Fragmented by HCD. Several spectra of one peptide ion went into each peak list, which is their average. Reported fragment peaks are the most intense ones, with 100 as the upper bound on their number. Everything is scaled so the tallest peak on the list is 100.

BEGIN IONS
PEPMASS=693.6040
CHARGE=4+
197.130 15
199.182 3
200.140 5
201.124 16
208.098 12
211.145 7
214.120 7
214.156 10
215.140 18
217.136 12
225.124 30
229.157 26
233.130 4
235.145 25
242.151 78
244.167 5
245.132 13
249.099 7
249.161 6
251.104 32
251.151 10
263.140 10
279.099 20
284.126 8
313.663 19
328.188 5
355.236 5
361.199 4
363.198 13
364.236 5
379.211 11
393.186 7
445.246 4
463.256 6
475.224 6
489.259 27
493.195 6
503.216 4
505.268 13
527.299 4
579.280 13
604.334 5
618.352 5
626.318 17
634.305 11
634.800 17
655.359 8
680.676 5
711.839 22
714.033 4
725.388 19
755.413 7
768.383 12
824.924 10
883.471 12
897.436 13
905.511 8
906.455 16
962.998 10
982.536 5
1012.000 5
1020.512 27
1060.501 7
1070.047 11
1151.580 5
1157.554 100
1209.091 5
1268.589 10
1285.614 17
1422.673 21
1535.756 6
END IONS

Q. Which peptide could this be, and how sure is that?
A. LQLDYVDLYLIHQPYGDVHGAWR
Certainty: 99%

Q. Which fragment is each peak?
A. [(1157.554, "y10"), (242.151, "b2"), (251.104, "internal DY-CO"), (225.124, "b2-NH3"), (1020.512, "y17++"), (489.259, "y4"), (235.145, "internal YV-CO"), (711.839, "y12++"), (1422.673, "y12"), (279.099, "internal DY"), (725.388, "y6"), (313.663, "y5++"), (1285.614, "y11"), (634.800, "y11-NH3++"), (626.318, "y5"), (906.455, "y15++"), (579.280, "y10++"), (245.132, "y4++"), (505.268, "internal DLYL"), (363.198, "y6++"), (897.436, "y8"), (768.383, "y13++"), (1070.047, "y18++"), (634.305, "y11-H2O++"), (379.211, "internal IHQ"), (214.156, "a2"), (251.151, "internal IH"), (824.924, "y14++"), (263.140, "internal YV"), (962.998, "y16++"), (1268.589, "y11-NH3"), (1060.501, "y9"), (493.195, "internal DYVD"), (1535.756, "y13"), (1151.580, "y19++"), (355.236, "b3"), (364.236, "internal LIH"), (328.188, "internal VDL"), (1012.000, "y17-NH3++"), (1209.091, "y20++"), (680.676, "y17+++"), (527.299, "internal YLIH"), (361.199, "y2")]

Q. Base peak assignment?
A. The m/z 1157.554 peak is y10, meaning the last 10 residues (PYGDVHGAWR), charge 1+.